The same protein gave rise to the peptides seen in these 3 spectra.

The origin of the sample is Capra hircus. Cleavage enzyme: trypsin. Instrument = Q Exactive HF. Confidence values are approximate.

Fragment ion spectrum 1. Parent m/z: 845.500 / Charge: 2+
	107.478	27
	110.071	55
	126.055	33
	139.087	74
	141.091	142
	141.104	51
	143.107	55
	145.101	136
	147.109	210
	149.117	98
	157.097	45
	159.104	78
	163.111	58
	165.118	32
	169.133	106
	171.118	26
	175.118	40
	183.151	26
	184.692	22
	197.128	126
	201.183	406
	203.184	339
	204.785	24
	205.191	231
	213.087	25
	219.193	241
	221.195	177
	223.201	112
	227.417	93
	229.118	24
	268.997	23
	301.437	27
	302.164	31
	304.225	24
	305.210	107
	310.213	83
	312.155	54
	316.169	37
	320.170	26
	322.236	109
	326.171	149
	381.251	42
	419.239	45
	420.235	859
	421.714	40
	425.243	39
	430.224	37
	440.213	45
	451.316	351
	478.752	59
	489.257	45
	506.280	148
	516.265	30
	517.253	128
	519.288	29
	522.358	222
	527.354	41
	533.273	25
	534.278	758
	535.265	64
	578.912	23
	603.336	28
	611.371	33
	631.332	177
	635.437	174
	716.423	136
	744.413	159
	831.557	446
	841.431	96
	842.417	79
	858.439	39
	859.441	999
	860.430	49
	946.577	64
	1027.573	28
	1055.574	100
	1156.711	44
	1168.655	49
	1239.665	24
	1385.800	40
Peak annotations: int. PV-CO = 169.133; int. PV = 197.128; int. DP = 213.087; int. LD = 229.118; cleaved tag = 305.210; int. PVL = 310.213; int. DPV = 312.155; int. PLD = 326.171; b1 = 420.235; int. NPLD = 440.213; y1 = 451.316; a2 = 506.280; b2-H2O = 516.265; b2-NH3 = 517.253; y2 = 522.358; b2 = 534.278; a3 = 603.336; b3 = 631.332; y3 = 635.437; a4 = 716.423; b4 = 744.413; y5 = 831.557; b5-H2O = 841.431; b5-NH3 = 842.417; b5 = 859.441; y6 = 946.577; a7 = 1027.573; b7 = 1055.574; y8 = 1156.711; b8 = 1168.655; b9 = 1239.665
Call: (itraq8)-DNPLDPVLAK(itraq8) 0.99

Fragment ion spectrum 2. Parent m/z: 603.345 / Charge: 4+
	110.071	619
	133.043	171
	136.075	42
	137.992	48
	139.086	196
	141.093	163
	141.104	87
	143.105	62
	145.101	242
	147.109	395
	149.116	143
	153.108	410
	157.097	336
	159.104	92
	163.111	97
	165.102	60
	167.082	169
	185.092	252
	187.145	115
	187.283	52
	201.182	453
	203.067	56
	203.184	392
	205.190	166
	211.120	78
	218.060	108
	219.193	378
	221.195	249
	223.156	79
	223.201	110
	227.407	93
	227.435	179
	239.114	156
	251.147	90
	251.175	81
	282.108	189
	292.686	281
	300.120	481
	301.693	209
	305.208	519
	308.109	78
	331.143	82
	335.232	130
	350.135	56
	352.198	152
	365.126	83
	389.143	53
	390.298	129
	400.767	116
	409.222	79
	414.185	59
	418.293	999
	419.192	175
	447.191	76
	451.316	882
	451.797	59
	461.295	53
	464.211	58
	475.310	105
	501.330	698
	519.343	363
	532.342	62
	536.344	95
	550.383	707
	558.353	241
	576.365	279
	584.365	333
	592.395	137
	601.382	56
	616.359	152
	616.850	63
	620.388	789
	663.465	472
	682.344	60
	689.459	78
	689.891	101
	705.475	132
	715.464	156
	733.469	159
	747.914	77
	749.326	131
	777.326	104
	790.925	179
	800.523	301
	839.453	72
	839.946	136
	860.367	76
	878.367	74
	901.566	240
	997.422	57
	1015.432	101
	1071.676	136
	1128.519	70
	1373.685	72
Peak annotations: H immonium = 110.071; C(cam) immonium = 133.043; int. PS-CO = 157.097; int. PS-H2O = 167.082; int. PS = 185.092; int. SD = 203.067; int. C(cam)G = 218.060; int. HL-CO = 223.156; int. TH = 239.114; int. HL = 251.147; int. PSD-H2O = 282.108; int. PSD = 300.120; cleaved tag = 305.208; int. C(cam)GL = 331.143; int. SDF = 350.135; int. LTH = 352.198; int. FC(cam)G = 365.126; a1 = 390.298; y4^2 = 400.767; b1 = 418.293; y1 = 451.316; b2-H2O = 501.330; b2 = 519.343; y7^2 = 536.344; y2 = 550.383; a3 = 592.395; y8^2 = 616.359; b3 = 620.388; y3 = 663.465; y9^2 = 689.891; a4 = 705.475; b4-H2O = 715.464; b4 = 733.469; y11^2 = 790.925; y4 = 800.523; y12^2 = 839.453; y5 = 901.566; y7 = 1071.676
Call: (itraq8)-LTTLPSDFC(cam)GLTHLVK(itraq8) 0.99

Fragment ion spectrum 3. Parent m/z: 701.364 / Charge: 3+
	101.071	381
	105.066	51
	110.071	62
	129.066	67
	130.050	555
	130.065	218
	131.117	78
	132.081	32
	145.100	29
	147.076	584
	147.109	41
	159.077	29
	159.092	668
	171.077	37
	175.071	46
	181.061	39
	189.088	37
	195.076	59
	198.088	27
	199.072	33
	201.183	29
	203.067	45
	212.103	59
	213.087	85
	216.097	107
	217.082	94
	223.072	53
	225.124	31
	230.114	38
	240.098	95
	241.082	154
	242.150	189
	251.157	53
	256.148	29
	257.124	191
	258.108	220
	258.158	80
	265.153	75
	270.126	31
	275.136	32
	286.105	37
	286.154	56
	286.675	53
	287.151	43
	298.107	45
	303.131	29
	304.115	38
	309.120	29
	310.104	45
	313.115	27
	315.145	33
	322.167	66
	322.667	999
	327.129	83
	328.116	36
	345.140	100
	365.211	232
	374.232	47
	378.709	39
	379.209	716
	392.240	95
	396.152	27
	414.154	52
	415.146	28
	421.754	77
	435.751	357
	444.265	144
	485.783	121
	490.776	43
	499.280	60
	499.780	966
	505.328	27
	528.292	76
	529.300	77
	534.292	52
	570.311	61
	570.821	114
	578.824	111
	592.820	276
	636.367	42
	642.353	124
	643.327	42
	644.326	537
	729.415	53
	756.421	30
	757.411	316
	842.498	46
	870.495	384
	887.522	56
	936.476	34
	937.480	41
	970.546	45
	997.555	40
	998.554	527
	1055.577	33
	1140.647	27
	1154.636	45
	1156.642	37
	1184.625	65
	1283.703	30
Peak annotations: Q immonium = 101.071; H immonium = 110.071; y1-H2O = 129.066; y1-NH3 = 130.050; y1 = 147.076; W immonium = 159.092; int. DS-CO = 175.071; int. TD-CO = 189.088; int. SQ-H2O = 198.088; int. TD-H2O = 199.072; int. DS = 203.067; int. QT-H2O = 212.103; int. SQ = 216.097; int. TD = 217.082; int. QT = 230.114; int. LQ = 242.150; b2-H2O^2 = 256.148; y2-H2O = 257.124; y2-NH3 = 258.108; int. WV-CO = 258.158; b2^2 = 265.153; y2 = 275.136; int. TDS-H2O = 286.105; int. WV = 286.154; int. QW-CO = 287.151; int. TDS = 304.115; int. QW = 315.145; b3^2 = 322.667; y3-NH3 = 345.140; b4^2 = 379.209; b1 = 392.240; b5^2 = 435.751; b6-H2O^2 = 490.776; b6^2 = 499.780; b2 = 529.300; b7^2 = 592.820; b8^2 = 642.353; b3 = 644.326; a4 = 729.415; b4 = 757.411; a5 = 842.498; b5 = 870.495; b6 = 998.554; a7 = 1156.642; b7 = 1184.625; b8 = 1283.703
Call: (itraq8)-SHDILQWVLQTDSQQ 0.99

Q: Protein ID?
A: Leucine-rich repeat-containing protein 59 (LRRC59, A0A452DVV9).

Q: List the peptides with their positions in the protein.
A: LTTLPSDFCGLTHLVK (51-66), DNPLDPVLAK (117-126), SHDILQWVLQTDSQQ (292-306).

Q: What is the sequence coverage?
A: The covered part amounts to 41 of 306 residues (13%).